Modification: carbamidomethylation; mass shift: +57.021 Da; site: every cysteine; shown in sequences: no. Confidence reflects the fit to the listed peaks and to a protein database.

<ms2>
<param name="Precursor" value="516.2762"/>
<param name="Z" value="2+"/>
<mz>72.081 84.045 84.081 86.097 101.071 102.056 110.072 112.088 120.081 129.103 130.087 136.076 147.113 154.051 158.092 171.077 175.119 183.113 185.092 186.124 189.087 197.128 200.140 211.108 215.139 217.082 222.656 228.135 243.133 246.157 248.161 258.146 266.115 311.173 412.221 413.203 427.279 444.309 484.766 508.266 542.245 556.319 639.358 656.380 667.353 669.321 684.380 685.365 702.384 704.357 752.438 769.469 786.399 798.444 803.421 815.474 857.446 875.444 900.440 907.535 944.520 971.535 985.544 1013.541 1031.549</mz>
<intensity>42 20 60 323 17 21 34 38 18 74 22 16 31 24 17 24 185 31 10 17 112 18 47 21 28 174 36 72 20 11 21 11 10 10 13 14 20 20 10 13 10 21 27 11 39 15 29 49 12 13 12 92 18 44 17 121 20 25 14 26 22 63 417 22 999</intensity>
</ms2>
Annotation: imm. E-H2O = 84.05 | imm. L/I = 86.10 | imm. E = 102.06 | imm. R-NH3 = 112.09 | y1-NH3 = 158.09 | y1 = 175.12 | a2 = 189.09 | b2 = 217.08 | y3-NH3 = 427.28 | y3 = 444.31 | y4-NH3 = 556.32 | y5-H2O = 684.38 | y5-NH3 = 685.37 | y5 = 702.38 | y6-NH3 = 798.44 | y6 = 815.47 | b7 = 857.45 | y7 = 944.52 | precursor = 1031.55
Top hit: SEIT(+27.99)ELRR, highly likely, 90%
Chemical formula: C42H74N14O16 | Theoretical neutral mass: 1030.5407 Da | Mass error: -2.8 ppm | Explained intensity: 58% | Bonds covered: 5 of 7 | Protein: Keratin, type I cytoskeletal 10 (KRT10, P13645) | Organism: Homo sapiens | Measured neutral mass: 1030.538 Da | Order taken from the database: T4-E5, L6-R7

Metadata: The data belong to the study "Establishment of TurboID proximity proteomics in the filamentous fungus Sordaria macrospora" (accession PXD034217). The sample was taken from Sordaria macrospora. Sample details: material: mycelium; medium: Sordaria Westergaard's medium with 50 nM biotin and 40 mg/L arginine; time: 4 days growth; treatment: biotin boost 10 µM, 30 min; extract: biotin affinity purification (Strep-Tactin). The sample was digested using trypsin. Acquisition instrument: Q Exactive HF. Fragment peaks have been charge-reduced to 1+ wherever their charge could be determined.